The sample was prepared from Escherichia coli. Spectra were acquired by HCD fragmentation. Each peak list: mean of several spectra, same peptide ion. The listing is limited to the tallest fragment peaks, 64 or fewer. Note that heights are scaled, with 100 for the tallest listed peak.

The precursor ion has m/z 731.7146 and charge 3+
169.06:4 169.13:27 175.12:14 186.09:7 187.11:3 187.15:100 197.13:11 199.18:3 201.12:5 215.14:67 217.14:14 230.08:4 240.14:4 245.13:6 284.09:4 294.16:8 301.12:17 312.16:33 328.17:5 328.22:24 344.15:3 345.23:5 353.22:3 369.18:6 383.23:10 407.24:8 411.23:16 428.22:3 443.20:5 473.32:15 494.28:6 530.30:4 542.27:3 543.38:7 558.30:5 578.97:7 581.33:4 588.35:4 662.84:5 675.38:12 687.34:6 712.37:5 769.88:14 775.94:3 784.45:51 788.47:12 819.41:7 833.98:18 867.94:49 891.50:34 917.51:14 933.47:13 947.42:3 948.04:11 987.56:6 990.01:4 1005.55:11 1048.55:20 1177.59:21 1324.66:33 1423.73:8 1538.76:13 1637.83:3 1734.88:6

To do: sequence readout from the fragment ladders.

Precursor m/z 731.7146 at 3+ works out to 2192.122 Da neutral mass.

y series read C-terminus first; origin at water plus a proton (19.018):
y1 175.12: +156.10 = R
y3 345.23: +170.11 = tentatively A + V, or G + L/I, order unknown
y4 473.32: +128.09 = K
y5 588.35: +115.03 = D
y6 675.38: +87.03 = S
y7 788.47: +113.09 = L/I
y8 917.51: +129.04 = E
y9 1048.55: +131.04 = M
y10 1177.59: +129.04 = E
y11 1324.66: +147.07 = F
y12 1423.73: +99.07 = V
y13 1538.76: +115.03 = D
y14 1637.83: +99.07 = V
y15 1734.88: +97.05 = P
Gap from the last y ion to MH+: 458.25 = a stretch that the mass alone does not identify

b series, N-terminal residue first, counted from a proton (1.007):
b2 215.14: +214.13 = tentatively L/I + T, order unknown
b3 328.22: +113.08 = L/I

Joining the ladders at b 328.22 and y 1734.88: 131.04 = M

That gives [214.13]LMPVDVFEMELSDK[170.11]R; these steps do not settle the rest. L is written for L/I.

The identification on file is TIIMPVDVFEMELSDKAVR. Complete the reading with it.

214.13 Da is TI, whose residues add up to 214.132.
170.11 Da is AV, whose residues add up to 170.106.
The whole peptide comes to 2192.122 Da, against 2192.122 measured.

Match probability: 0.99
Fragment assignments:
175.12: y1
187.15: a2
197.13: b2-H2O
201.12: int. LS
215.14: b2
217.14: int. IM-CO
245.13: int. IM
312.16: int. PVD
328.17: int. MPV
328.22: b3
345.23: y3
411.23: int. PVDV
443.20: int. MPVD
473.32: y4
558.30: int. PVDVF
588.35: y5
662.84: y11 2+
675.38: y6
687.34: int. PVDVFE
712.37: y12 2+
769.88: y13 2+
788.47: y7
819.41: y14 2+
867.94: y15 2+
917.51: y8
933.47: y16 2+
990.01: y17 2+
1048.55: y9
1177.59: y10
1324.66: y11
1423.73: y12
1538.76: y13
1637.83: y14
1734.88: y15